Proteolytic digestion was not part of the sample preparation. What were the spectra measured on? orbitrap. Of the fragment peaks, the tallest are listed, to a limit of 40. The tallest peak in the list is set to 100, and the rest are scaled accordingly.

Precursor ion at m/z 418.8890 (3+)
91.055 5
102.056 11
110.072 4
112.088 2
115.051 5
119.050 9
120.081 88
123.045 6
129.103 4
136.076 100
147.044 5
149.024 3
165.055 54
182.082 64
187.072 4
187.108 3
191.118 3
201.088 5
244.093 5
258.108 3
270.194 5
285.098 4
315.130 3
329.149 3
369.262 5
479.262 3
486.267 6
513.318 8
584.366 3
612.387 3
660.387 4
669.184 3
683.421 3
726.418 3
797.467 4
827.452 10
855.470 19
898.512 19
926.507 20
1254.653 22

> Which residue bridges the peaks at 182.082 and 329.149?
The gap comes to 147.067. The residue that fits is phenylalanine (F), residue mass 147.068.

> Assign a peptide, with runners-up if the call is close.
RLKDVGGEAFY (confident, 99%)

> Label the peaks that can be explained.
102.056 = E immonium, 112.088 = R-NH3 immonium, 115.051 = int GG, 120.081 = F immonium, 136.076 = Y immonium, 182.082 = y1, 187.072 = int GE, 201.088 = int EA, 244.093 = int GGE, 258.108 = int GEA, 270.194 = b2, 315.130 = int GGEA, 329.149 = y2, 513.318 = b4, 612.387 = b5, 726.418 = b7, 855.470 = b8, 898.512 = a9, 926.507 = b9, 1254.653 = parent